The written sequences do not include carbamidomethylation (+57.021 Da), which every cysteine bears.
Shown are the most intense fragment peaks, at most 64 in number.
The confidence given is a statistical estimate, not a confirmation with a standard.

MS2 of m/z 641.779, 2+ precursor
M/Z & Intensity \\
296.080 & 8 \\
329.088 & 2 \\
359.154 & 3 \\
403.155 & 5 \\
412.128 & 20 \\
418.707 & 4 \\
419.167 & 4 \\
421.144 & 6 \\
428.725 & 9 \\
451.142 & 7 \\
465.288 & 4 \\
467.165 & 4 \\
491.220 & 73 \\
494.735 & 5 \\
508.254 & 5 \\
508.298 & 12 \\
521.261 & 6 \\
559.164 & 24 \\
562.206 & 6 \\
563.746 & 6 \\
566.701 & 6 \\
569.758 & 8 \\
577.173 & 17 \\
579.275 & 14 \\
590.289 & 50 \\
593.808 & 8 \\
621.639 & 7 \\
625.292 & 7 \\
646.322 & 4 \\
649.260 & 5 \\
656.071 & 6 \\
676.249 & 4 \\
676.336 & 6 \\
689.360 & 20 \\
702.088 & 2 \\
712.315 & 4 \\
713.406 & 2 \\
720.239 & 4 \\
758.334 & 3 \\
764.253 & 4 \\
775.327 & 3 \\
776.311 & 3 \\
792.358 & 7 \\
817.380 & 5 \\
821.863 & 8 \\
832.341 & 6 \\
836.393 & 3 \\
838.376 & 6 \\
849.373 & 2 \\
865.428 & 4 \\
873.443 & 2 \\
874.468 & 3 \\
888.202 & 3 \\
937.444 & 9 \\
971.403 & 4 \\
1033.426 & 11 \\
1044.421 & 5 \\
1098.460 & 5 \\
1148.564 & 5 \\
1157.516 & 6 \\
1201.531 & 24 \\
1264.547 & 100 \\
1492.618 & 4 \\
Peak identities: y5 = 491.220 | y6 +V = 590.289 | y7 +V = 689.360 | y8 +M[Oxidation] = 836.393 | y8²⁺ = 418.707 | y9 +T = 937.444 | b8 = 849.373 | y9-CH4SO = 873.443 | b3-NH3 = 329.088 | b5-NH3 = 577.173 | b6-NH3 = 676.249 | b8-NH3 = 832.341 | b10-H2O = 1033.426
Match: QGCTM[Oxidation]VVGSDGR
Probability: 0.99
Formula: C48H83N17O20S2; Monoisotopic mass: 1281.5442 Da; Share of listed intensity explained: 33%; Bonds covered: 6 of 11; Precursor neutral mass: 1281.543 Da; Order not shown by the fragments: Q1-C3, S9-R12

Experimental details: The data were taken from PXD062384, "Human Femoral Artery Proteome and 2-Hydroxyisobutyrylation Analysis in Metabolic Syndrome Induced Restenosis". Organism: Homo sapiens. The peptides come from proteins digested with trypsin. The instrument was timsTOF Pro. Multiply charged fragments may be listed at their singly charged m/z, since the data were charge-deconvoluted.